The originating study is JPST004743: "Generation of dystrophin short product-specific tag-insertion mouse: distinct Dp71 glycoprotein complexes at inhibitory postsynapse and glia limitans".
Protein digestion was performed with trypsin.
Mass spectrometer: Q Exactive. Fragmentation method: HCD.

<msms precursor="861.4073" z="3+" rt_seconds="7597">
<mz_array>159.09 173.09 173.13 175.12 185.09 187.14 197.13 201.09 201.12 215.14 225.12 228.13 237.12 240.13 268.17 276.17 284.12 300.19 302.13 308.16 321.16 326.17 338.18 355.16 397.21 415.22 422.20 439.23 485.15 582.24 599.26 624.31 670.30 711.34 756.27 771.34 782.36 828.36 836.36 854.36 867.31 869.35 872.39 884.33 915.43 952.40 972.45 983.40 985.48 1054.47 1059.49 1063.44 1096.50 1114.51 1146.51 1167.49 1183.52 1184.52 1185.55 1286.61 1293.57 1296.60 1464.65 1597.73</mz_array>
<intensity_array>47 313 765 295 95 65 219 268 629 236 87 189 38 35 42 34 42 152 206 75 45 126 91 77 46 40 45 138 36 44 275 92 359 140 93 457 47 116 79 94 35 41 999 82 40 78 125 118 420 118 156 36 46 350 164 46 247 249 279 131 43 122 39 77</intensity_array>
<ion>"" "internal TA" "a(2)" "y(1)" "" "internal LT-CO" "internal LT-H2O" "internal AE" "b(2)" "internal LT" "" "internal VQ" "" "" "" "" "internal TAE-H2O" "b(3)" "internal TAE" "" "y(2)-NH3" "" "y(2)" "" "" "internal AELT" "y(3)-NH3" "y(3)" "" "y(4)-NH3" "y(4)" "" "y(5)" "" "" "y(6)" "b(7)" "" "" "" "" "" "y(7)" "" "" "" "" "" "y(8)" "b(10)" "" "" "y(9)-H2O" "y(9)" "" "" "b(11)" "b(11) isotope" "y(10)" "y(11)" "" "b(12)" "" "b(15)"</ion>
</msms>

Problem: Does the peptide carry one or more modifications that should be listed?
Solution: Yes, the peptide has carbamidomethylation on C6 and carbamidomethylation on C20.

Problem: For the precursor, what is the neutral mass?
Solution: 2581.200 Da, the result of (m/z minus 1.00728) times 3.

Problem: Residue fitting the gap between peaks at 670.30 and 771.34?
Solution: The match is threonine (T): gap 101.04, residue mass 101.05.

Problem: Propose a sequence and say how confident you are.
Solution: {"SIVQGC(+57.02)HNSAELTAEITTAC(+57.02)TYR": "secure"}